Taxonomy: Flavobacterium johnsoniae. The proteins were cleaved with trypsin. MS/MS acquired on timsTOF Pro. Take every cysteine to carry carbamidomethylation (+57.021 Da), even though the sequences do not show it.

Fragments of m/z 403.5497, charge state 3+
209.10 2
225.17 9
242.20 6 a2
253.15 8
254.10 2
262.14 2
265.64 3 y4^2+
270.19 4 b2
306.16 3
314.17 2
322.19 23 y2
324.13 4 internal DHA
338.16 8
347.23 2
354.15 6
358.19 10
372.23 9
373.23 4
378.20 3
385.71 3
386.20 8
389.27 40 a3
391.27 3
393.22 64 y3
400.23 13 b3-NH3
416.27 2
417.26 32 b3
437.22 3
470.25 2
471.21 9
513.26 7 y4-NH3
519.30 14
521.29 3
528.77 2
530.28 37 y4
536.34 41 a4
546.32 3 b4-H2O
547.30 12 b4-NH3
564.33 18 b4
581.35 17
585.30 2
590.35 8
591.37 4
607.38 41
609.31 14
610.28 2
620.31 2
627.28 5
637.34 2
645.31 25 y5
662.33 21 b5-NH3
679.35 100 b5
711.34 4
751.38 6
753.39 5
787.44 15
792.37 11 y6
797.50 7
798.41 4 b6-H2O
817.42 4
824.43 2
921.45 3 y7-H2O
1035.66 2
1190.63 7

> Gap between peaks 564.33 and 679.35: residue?
The distance between the peaks is 115.02, which fits the residue mass of aspartate (D), 115.03.

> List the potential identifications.
RLFFDHAFR
Reliability: 99%